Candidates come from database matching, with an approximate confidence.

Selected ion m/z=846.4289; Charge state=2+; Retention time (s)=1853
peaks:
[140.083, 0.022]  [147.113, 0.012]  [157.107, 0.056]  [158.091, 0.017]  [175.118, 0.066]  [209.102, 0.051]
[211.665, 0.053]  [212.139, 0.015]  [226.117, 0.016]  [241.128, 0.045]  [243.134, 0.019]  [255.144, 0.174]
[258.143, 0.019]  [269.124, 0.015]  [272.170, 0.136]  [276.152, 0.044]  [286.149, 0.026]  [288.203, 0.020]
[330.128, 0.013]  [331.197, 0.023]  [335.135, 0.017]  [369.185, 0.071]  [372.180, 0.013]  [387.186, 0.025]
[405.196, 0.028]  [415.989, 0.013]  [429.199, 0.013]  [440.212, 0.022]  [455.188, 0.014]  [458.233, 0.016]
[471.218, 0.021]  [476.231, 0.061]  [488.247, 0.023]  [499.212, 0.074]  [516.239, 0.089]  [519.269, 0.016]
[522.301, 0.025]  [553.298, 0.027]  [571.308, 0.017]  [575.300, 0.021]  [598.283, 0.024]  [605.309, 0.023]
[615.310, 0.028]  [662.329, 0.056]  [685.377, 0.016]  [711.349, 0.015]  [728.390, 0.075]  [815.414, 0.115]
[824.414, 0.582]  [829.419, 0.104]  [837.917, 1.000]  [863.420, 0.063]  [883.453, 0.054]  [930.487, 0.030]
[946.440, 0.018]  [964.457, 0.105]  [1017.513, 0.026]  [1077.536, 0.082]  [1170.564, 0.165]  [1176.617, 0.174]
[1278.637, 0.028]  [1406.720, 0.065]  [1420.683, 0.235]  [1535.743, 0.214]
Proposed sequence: RETEVITTSTSTNPR
Confidence: 0.99
Alternative assignments: -
Mods: none; Molecular formula: C68H118N22O28; Calculated monoisotopic mass: 1690.8486 Da; Precursor error: -3.2 ppm; Matched intensity: 61%; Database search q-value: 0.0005
Ion assignments: 175.12 is y1; 272.17 is y2; 863.42 is y8; 964.46 is y9; 1077.54 is y10; 1176.62 is y11; 1406.72 is y13; 1535.74 is y14; 286.15 is b2; 516.24 is b4; 615.31 is b5; 728.39 is b6; 930.49 is b8; 1017.51 is b9; 1420.68 is b13; 157.11 is y1-H2O; 158.09 is y1-NH3; 255.14 is y2-NH3; 946.44 is y9-H2O; 269.12 is b2-NH3; 369.19 is b3-H2O; 499.21 is b4-NH3; 598.28 is b5-NH3; 488.25 is a4; 837.92 is parent-NH3^2

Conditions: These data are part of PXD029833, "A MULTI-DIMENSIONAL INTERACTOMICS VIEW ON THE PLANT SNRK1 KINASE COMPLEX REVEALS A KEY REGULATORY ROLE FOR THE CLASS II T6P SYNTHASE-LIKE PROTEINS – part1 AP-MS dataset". Sample source (organism): Arabidopsis thaliana. Protein digestion was performed with trypsin.